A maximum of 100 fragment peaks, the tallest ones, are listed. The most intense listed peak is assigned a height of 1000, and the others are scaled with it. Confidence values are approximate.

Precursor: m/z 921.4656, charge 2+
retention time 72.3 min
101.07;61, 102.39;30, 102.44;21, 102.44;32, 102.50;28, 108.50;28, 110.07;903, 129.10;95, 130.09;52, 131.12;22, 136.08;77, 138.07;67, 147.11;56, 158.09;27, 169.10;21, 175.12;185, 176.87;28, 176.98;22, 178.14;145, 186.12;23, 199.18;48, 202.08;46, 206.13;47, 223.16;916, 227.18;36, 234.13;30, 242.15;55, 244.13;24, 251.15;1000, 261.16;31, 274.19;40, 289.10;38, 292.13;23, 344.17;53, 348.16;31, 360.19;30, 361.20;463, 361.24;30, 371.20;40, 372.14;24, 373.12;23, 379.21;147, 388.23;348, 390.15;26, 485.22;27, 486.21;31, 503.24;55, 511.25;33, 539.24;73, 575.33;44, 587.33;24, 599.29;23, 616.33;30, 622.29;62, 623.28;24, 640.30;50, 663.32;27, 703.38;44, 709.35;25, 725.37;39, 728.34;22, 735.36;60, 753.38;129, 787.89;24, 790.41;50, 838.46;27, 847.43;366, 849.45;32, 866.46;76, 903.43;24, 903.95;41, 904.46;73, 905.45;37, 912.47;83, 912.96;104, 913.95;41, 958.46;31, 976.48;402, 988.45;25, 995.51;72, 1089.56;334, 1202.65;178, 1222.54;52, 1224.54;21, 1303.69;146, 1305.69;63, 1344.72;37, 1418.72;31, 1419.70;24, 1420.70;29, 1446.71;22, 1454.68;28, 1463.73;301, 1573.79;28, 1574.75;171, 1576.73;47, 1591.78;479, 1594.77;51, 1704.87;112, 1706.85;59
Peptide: HLQC(cam)TLIEGSSLDNVR (99%)
Elemental formula: C76H128N24O27S | Monoisotopic mass: 1840.9101 Da | Precursor mass error: +3.5 ppm | Backbone bonds with an ion: 13 of 15 | From protein: Ubiquinone biosynthesis monooxygenase COQ6, mitochondrial (COQ6, Q5AHZ4) | Location: 42-57 | Taxon: Candida albicans
Labelled peaks: b2 251.15 | a2 223.16 | Imm-H 110.07 | y14 1591.78 | b3-H2O 361.20 | y9 976.48 | y8 847.43 | y3 388.23 | y10 1089.56 | y13 1463.73 | y1 175.12 | y11 1202.65 | y14-NH3 1574.75 | b3 379.21 | y12 1303.69 | b6 753.38 | y15 1704.87 | p-NH3²⁺ 912.96 | p-H2O²⁺ 912.47 | b7 866.46 | b4 539.24 | b8 995.51 | b5-H2O 622.29 | Imm-Q 101.07 | b6-H2O 735.36 | internal LQ 242.15 | y7 790.41 | b5 640.30 | internal LI-CO 199.18 | y6 703.38 | y2 274.19 | y3-NH3 371.20 | internal QC(cam) 289.10 | internal LI 227.18 | a4 511.25 | y9-H2O 958.46 | y14-H2O 1573.79 | y1-NH3 158.09 | a7 838.46 | internal QC(cam)T 390.15 | internal QC(cam)T-H2O 372.14 | y14-NH3²⁺ 787.89 | y13-NH3 1446.71

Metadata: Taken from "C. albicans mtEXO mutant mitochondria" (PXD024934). Sample: Candida albicans. Sample details: material: isolated mitochondria; extract: FASP trypsin digest. Enzyme: trypsin. The peptide ions were fragmented by HCD; the mass spectrometer was LTQ Orbitrap Elite.